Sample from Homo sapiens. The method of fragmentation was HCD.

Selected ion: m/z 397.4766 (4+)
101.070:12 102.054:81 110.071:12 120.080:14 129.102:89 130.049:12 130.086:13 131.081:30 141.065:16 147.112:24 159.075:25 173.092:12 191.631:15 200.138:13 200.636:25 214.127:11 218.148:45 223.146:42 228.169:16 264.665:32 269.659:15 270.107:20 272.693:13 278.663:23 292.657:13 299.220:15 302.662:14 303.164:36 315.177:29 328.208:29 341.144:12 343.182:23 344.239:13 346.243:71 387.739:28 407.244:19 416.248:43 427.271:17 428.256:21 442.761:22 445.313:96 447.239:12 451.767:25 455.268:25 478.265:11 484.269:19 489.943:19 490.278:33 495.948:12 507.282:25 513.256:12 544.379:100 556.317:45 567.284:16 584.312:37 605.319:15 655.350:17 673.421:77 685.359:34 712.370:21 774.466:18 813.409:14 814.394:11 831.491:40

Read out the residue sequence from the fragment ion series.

Precursor at m/z 397.4766 and 4+, hence neutral mass 1585.877 Da.

The y series goes from the C-terminus, and its starting value is water plus a proton (19.018):
y1 147.112: +128.094 = K
y2 218.148: +71.036 = A
y3 346.243: +128.095 = K
y4 445.313: +99.070 = V
y5 544.379: +99.066 = V
y6 673.421: +129.042 = E
y7 774.466: +101.045 = T
y8 831.491: +57.025 = G
Delta mass, final y ion to intact peptide (MH+): 755.39 = a gap, not read here

b series, N-terminal end first, starting from the mass of a proton (1.007):
b2 159.075: +158.068 = a gap, perhaps A + S, or G + T
b3 315.177: +156.102 = R
b4 428.256: +113.079 = L/I
b5 556.317: +128.061 = Q
b6 685.359: +129.042 = E
b(n) 813.409: +128.050 = a gap, perhaps Q, or A + G

From b 685.359, y 831.491 and the neutral mass: 71.04 = A

Putting the steps together: <gap 158.068>RLQEAGTEVVKAK. This is not a full sequence. Mass does not tell L from I, so L stands for either.

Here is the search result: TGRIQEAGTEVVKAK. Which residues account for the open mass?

TG weighs 158.069, for the gap of 158.068.
The peptide's calculated mass is 1585.879 Da.

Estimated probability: 0.99
Assigned peaks: 544.379 (y5+), 445.313 (y4+), 129.102 (y1-H2O+), 102.054 (imm(E)), 673.421 (y6+), 346.243 (y3+), 218.148 (y2+), 556.317 (b5+), 416.248 (y8++), 831.491 (y8+), 685.359 (b6+), 131.081 (a2+), 328.208 (y6-H2O++), 315.177 (b3+), 387.739 (y7++), 455.268 (internal GRIQ), 159.075 (b2+), 451.767 (y9++), 507.282 (y10-H2O++), 147.112 (y1+), 278.663 (b5++), 343.182 (b6++), 442.761 (y9-H2O++), 712.370 (b14-NH3++), 428.256 (b4+), 407.244 (y8-H2O++), 774.466 (y7+), 228.169 (internal VK), 141.065 (b2-H2O+), 269.659 (b5-H2O++), 813.409 (b8+), 200.138 (y2-H2O+), 130.086 (y1-NH3+), 272.693 (y5++), 101.070 (imm(Q)), 495.948 (y14+++), 513.256 (b10-H2O++), 214.127 (internal GR)